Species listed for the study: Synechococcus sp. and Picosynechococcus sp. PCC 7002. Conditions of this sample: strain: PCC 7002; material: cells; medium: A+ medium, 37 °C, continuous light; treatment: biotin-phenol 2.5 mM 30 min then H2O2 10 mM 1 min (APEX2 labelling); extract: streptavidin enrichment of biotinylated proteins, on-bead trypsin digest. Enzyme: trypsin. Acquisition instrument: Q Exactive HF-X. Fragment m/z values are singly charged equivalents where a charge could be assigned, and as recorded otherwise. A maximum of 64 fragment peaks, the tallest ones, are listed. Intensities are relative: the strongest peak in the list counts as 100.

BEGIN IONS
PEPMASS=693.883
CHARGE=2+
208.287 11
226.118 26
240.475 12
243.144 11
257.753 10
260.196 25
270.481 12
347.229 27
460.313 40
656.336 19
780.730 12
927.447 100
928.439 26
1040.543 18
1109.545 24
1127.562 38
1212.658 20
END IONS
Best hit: VGDRLDVGDISLK [fairly confident, 90%]
Mods: none
Bond coverage: 4 of 12
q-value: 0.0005
Source protein: Cytochrome c biogenesis protein CcsB (ccsB, O68616)
Protein positions: 357-369
Neutral mass: 1385.751 Da
Residues the ladder does not order: V1-D6, V7-D9, L12-K13
Annotation: y2 (260.196), y3 (347.229), y4 (460.313), b6 (656.336), b9 (927.447), b10 (1040.543), b11 (1127.562), y11-18 (1212.658), b11-18 (1109.545)